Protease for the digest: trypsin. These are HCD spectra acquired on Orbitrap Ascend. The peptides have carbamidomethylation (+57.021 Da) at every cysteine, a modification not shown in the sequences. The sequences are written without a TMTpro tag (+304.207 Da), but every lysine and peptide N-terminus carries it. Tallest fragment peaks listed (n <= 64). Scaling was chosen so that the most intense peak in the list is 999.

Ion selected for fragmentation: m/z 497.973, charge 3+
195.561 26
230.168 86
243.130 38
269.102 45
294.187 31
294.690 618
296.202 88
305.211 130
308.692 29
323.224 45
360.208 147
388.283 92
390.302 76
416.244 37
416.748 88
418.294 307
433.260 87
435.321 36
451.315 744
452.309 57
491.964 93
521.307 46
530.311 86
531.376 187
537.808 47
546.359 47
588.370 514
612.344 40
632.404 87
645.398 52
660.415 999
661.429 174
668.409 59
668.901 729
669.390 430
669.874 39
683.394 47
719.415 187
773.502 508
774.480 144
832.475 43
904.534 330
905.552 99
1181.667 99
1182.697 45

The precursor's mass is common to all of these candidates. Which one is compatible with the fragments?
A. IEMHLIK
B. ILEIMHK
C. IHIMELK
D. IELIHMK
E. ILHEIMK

Which one? B, ILEIMHK.

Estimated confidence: near certain, 99%
Peak identities:
660.42 b3+
451.32 y1+
294.69 y2++
588.37 y2+
773.50 b4+
904.53 b5+
418.29 b1+
531.38 b2+
719.42 y3+
360.21 y3++
305.21 tag ion
491.96 precursor-H2O+++
416.75 y4++
390.30 a1+
537.81 y6++
521.31 b6++
269.10 int. MH
243.13 int. LE